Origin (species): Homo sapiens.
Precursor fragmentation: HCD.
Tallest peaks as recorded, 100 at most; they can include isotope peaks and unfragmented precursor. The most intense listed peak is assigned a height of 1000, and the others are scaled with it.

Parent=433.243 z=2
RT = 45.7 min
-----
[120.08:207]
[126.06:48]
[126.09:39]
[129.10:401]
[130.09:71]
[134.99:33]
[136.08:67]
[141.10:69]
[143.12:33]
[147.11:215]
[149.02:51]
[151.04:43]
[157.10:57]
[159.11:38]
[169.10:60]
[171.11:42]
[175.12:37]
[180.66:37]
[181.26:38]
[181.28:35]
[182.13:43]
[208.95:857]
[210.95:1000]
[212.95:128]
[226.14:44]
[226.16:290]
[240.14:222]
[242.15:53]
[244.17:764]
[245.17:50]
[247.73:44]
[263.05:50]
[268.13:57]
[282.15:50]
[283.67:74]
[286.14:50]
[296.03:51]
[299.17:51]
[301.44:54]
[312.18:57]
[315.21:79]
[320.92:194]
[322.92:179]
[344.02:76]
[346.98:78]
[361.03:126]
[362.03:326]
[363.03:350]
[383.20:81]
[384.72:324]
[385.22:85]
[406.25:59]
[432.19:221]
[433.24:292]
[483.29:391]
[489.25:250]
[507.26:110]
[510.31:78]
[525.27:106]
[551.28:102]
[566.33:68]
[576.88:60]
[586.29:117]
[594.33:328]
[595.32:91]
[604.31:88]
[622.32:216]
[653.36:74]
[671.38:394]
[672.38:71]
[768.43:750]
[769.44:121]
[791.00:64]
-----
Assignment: PPSTPAAPK
Confidence: confident
Modified residues: none; Formula: C39H64N10O12; Monoisotopic mass: 864.4705 Da; Matched intensity: 51%; Backbone bonds with an ion: 7 of 8; Protein: Reticulon-4 (RTN4, Q9NQC3); Protein positions: 169-177; Taxon: Homo sapiens; Neutral mass: 864.471 Da; Order not shown by the fragments: P5-A6
Ion assignments:
147.11	y1
244.17	y2
315.21	y3
483.29	y5
242.15	y5++
671.38	y7
768.43	y8
384.72	y8++
282.15	b3
383.20	b4
551.28	b6
622.32	b7
129.10	y1-H2O
130.09	y1-NH3
226.16	y2-H2O
566.33	y6-H2O
283.67	y6-H2O++
653.36	y7-H2O
604.31	b7-H2O
594.33	a7
433.24	p++
240.14	internal PAA
268.13	internal PST-H2O
286.14	internal PST
525.27	internal PSTPAA
245.17	y2 13C
385.22	y8++ 13C
672.38	y7 13C
769.44	y8 13C